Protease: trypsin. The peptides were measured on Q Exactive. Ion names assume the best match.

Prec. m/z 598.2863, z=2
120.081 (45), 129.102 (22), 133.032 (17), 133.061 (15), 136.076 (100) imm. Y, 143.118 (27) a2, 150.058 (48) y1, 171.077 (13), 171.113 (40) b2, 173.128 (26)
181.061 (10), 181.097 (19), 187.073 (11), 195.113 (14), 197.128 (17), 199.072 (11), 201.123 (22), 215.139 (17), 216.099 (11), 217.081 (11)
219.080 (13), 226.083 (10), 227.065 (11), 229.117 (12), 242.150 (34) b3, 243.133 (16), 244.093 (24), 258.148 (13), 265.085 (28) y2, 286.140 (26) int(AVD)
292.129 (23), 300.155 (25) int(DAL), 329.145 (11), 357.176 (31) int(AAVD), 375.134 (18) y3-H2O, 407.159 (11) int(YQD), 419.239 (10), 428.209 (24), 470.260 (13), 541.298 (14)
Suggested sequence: VAAVDALYQDM
Assignment confidence: toss-up
Measured neutral mass: 1194.558 Da